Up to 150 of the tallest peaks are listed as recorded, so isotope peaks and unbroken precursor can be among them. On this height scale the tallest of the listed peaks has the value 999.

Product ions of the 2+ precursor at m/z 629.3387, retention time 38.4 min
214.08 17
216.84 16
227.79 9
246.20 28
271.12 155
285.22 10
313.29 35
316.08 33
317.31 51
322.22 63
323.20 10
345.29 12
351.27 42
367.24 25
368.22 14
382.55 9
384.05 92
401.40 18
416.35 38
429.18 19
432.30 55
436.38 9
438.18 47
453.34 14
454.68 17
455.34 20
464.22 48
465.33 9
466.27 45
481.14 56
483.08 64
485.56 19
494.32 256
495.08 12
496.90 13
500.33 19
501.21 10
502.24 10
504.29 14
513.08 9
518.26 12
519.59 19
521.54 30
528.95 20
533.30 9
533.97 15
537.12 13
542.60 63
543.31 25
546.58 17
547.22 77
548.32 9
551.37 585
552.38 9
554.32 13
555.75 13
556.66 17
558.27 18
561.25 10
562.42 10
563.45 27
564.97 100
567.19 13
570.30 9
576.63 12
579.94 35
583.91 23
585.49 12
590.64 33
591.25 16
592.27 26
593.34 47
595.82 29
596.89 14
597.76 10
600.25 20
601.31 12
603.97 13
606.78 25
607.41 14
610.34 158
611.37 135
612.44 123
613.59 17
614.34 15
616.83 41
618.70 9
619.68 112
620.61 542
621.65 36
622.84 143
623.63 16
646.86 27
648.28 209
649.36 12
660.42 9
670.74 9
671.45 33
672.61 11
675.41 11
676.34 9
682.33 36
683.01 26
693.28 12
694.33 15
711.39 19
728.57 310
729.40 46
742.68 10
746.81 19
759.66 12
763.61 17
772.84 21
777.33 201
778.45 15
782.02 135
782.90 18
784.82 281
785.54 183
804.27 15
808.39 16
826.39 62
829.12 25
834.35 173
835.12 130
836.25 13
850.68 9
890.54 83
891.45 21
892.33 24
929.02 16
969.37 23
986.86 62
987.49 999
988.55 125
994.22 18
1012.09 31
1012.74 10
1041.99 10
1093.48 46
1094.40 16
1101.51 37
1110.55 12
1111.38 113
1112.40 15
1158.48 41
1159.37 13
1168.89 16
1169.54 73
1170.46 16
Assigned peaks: 246.20 y2+, 271.12 b3+, 432.30 y4+, 464.22 b5-NH3+, 465.33 b5-NH3+ isotope, 481.14 b5+, 494.32 y9++, 547.22 y5+, 548.32 y5+ isotope, 551.37 y10++, 592.27 b6-H2O+, 593.34 b6-NH3+, 610.34 b6+, 620.61 parent-H2O++, 648.28 y6+, 649.36 y6+ isotope, 777.33 y7+, 778.45 y7+ isotope, 826.39 b8+, 890.54 y8+, 891.45 y8+ isotope, 969.37 y9-H2O+, 987.49 y9+, 988.55 y9+ isotope, 1093.48 b11-H2O+, 1094.40 b11-H2O+ isotope, 1101.51 y10+, 1111.38 b11+, 1112.40 b11+ isotope, 1158.48 y11+, 1159.37 y11+ isotope
Ranked matches:
- VGNPIETDSVVK, confident
Chemical formula: C54H92N14O20; Precursor error: +1.3 ppm; Intensity explained: 50%; Source protein: Alpha-glucosidase (SAMN02745229_02120, A0A1M5ZCK1); Protein positions: 7-18; Species: Butyrivibrio fibrisolvens; Observed mass: 1256.663 Da

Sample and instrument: The enzyme used for digestion was trypsin. Peptides were fragmented with CID. Fragment tolerance: 0.5 m/z.